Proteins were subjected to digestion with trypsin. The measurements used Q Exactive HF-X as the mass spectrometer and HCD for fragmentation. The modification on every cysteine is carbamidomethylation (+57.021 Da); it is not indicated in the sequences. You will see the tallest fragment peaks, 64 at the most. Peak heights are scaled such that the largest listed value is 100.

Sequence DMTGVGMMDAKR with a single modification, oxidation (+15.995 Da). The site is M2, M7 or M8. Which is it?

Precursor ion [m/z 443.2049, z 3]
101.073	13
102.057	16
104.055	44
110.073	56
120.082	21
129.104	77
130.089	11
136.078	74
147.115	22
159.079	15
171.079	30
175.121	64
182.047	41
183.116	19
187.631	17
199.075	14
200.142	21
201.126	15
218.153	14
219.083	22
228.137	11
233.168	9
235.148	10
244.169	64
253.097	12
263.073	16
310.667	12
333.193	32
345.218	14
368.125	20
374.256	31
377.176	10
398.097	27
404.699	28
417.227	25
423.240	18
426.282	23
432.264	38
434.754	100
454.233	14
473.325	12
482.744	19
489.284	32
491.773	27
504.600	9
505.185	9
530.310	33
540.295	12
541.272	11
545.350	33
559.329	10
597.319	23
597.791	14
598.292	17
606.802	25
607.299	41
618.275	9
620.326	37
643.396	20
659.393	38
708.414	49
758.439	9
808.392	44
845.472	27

site: M2 | peptide: DM[+15.9949]TGVGMMDAKR. For y7^2+ at 404.699, y9^2+ at 482.744 and y7 at 808.392, M2 gives a match and placement on M7 gives none. Modification at M2 explains y7^2+ at 404.699, y5 at 620.326 and y7 at 808.392; modification at M8 does not.

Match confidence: 0.99
Interpreted peaks: 104.055 -> imm(M) | 175.121 -> y1 | 187.631 -> y3^2+ | 199.075 -> b2-CH4SO | 263.073 -> b2 | 310.667 -> y5^2+ | 374.256 -> y3 | 404.699 -> y7^2+ | 454.233 -> y8^2+ | 482.744 -> y9^2+ | 489.284 -> y4 | 620.326 -> y5 | 808.392 -> y7
Looks chimeric with: IDDHHYIVSAR [z=3] - 333.193 -> y3 | 432.264 -> y4 | 545.350 -> y5 | 618.275 -> b5 | 708.414 -> y6 | 845.472 -> y7